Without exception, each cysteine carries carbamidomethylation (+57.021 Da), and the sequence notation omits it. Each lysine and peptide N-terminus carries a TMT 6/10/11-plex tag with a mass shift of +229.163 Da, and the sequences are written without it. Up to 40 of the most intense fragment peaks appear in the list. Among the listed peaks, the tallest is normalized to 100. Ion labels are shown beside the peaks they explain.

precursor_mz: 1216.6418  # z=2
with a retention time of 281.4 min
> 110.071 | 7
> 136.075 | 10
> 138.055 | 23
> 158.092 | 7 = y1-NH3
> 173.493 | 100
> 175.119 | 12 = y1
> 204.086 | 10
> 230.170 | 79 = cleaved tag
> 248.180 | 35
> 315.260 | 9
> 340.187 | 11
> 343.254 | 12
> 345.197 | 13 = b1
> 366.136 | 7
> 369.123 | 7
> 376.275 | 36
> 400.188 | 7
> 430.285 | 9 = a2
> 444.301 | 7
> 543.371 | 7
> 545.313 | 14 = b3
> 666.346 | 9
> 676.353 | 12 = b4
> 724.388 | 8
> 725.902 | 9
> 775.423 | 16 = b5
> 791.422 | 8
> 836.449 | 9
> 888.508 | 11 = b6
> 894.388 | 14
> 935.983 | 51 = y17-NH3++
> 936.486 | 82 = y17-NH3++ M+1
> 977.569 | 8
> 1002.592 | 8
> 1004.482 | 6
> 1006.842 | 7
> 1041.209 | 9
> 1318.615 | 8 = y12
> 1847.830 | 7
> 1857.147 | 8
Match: DLSMVILLPDSIEDESTGLR, 90%
Calculated mass: 2431.2719 Da
Share of listed intensity explained: 44%
Bonds covered: 7 of 19
Precursor neutral mass: 2431.269 Da
Residues whose order the peaks leave open: L2-S3, P9-L19

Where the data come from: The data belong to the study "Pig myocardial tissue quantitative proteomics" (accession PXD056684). The sample was taken from Sus scrofa domesticus. The digest was prepared with trypsin. Instrument = Orbitrap Fusion; fragmentation = HCD.